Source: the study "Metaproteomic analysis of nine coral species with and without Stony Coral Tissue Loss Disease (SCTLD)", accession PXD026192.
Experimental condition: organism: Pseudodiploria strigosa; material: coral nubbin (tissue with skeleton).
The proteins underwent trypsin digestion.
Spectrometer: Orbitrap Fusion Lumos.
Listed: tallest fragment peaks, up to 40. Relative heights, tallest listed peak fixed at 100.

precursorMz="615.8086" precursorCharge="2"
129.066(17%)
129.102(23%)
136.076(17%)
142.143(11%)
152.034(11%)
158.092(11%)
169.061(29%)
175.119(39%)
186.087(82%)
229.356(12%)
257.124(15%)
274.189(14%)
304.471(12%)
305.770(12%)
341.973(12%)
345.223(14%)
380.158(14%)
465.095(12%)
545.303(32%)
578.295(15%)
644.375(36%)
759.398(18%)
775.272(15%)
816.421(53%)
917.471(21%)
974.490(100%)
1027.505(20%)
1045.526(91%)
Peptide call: GQAGTGDVAEAVR, firm
PTMs: none
Monoisotopic mass: 1229.6000 Da
Error: +2.1 ppm
Precursor neutral mass: 1229.603 Da
Residues whose order the peaks leave open: G1-Q2, A9-E10
Peak labels: y1 175.119; y2 274.189; y3 345.223; y5 545.303; y6 644.375; y7 759.398; y8 816.421; y9 917.471; y10 974.490; y11 1045.526; b2 186.087; b3 257.124; y12-H2O++ 578.295; b2-NH3 169.061; a2 158.092; int. AG 129.066